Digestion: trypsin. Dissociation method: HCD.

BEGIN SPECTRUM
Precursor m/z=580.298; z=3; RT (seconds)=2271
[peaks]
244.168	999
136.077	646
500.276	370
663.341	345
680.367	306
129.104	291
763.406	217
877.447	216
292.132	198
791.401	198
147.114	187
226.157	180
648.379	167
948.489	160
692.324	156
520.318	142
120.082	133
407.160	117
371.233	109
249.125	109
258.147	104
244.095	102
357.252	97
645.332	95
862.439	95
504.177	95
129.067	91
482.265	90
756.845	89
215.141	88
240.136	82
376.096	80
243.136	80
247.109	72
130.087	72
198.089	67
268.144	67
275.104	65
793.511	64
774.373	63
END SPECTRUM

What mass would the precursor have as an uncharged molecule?
That works out to 1737.872 Da: (m/z − 1.00728) × 3.

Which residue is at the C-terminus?
It is lysine (K).

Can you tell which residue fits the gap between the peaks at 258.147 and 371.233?
With a residue mass of 113.084, leucine or isoleucine (L/I) matches the gap of 113.086.

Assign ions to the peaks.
[(147.114, "y1"), (244.168, "y2"), (357.252, "y3"), (520.318, "y4"), (648.379, "y5"), (763.406, "y6"), (877.447, "y7"), (948.489, "y8"), (258.147, "b2"), (371.233, "b3"), (500.276, "b4"), (663.341, "b5"), (791.401, "b6"), (862.439, "b7"), (129.104, "y1-18"), (130.087, "y1-17"), (226.157, "y2-18"), (240.136, "b2-18"), (482.265, "b4-18"), (645.332, "b5-18"), (774.373, "b6-17"), (215.141, "EL-28 internal"), (243.136, "EL internal"), (244.095, "N[Deamidated]Q internal"), (292.132, "YQ internal"), (407.160, "N[Deamidated]QY internal"), (136.077, "Imm-Y")]

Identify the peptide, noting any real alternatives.
KELEYQANN[Deamidated]QYIPK (0.95)